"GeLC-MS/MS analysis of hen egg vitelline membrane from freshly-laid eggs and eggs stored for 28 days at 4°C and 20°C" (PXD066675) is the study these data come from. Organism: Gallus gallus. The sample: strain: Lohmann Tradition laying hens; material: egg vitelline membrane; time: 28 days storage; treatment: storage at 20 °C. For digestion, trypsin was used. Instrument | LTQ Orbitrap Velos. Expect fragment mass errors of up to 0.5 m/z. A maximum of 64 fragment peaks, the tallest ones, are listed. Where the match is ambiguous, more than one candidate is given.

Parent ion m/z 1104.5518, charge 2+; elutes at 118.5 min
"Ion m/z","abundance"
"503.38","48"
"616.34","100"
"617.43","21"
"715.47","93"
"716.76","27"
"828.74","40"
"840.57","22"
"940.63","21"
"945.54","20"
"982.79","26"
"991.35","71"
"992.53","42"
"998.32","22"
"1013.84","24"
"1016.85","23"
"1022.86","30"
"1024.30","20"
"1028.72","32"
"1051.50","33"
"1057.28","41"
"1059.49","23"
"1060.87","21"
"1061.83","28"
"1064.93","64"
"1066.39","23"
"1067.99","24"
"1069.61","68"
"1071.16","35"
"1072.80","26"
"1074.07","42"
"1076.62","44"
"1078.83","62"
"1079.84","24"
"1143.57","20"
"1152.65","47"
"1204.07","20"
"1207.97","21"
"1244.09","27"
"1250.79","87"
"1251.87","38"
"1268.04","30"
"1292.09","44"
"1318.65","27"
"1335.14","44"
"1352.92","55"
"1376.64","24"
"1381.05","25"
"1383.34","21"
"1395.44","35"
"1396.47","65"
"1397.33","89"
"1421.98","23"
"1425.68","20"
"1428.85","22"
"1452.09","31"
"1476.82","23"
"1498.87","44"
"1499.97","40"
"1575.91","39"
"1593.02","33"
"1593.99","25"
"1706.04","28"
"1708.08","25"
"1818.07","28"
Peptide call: NLYGDFFTGDSYLVLNTIR
Reliability: 0.99
Modified residues: none; Monoisotopic mass: 2207.0899 Da; Bonds covered: 8 of 18; Species: Gallus gallus
Annotation:
mz,ion
503.38,y4
616.34,y5 +L
715.47,y6 +V
828.74,y7 +L
1078.83,y9 +SY
1250.79,y11 +GD
1498.87,y13 +FT
1818.07,y16 +GDF
1593.02,b14
1706.04,b15 +L
840.57,b7-NH3
940.63,b8-H2O
1476.82,b13-NH3
617.43,y5 13C
1079.84,y9 13C
1251.87,y11 13C
1499.97,y13 13C
1593.99,b14 13C